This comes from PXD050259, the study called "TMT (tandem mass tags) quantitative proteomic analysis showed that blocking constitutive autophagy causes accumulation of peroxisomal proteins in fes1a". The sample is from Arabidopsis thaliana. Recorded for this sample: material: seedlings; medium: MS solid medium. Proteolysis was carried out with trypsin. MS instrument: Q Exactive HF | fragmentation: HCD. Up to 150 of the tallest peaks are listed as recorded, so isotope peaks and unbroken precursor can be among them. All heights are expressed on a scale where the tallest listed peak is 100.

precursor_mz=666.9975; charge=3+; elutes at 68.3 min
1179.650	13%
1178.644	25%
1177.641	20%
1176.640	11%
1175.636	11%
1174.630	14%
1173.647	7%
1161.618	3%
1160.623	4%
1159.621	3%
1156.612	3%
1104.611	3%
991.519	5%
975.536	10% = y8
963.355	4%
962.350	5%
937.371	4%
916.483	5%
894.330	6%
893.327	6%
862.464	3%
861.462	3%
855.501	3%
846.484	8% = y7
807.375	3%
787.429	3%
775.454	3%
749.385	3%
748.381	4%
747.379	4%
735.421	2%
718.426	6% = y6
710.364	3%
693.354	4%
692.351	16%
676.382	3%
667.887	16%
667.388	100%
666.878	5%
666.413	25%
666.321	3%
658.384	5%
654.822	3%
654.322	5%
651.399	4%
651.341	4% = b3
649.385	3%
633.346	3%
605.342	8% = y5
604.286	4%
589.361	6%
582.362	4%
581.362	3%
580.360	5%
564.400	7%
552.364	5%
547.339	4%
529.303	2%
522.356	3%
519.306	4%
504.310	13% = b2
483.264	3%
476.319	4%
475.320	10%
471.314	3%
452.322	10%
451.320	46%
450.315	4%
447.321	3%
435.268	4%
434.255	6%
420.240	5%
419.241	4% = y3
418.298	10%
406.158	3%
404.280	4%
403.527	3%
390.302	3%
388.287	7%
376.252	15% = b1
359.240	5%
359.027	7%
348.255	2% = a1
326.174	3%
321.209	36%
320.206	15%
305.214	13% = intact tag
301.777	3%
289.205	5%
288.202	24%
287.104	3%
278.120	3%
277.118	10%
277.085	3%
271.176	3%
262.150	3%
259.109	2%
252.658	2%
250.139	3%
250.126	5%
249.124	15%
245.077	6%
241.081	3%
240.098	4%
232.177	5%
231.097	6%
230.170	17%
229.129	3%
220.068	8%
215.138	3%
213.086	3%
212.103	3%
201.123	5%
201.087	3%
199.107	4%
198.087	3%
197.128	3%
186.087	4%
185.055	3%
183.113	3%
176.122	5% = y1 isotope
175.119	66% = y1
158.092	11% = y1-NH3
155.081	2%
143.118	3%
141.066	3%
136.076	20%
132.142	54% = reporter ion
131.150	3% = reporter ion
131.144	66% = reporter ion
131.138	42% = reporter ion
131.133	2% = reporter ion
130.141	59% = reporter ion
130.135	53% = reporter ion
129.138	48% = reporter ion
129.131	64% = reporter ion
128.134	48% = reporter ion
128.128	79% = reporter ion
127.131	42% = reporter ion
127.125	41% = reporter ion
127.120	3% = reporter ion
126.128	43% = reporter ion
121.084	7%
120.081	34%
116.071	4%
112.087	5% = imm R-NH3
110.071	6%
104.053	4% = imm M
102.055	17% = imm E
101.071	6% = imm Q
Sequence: (+304.21)-AQM(+15.99)EEDEQLSVLMR
Assignment confidence: strong, 95%
Not ruled out: none found
PTMs: a TMTpro tag on the N-terminus and oxidation on M3; Elemental formula: C76[13C]7H140N20[15N]2O30S2; Theoretical neutral mass: 1997.9723 Da; Mass error: -0.8 ppm; Share of listed intensity explained: 49%; Cleavages seen: 9 of 13; Neutral mass: 1997.971 Da; Residues whose order the peaks leave open: E4-D6, S10-V11, L12-M13
Probable co-eluting peptide: (+304.21)-LEEVAEIAR/2 at m/z 667.39, with 359.240 -> y3 | 547.339 -> b2 | 658.384 -> y6 | 676.382 -> b3 | 775.454 -> b4 | 787.429 -> y7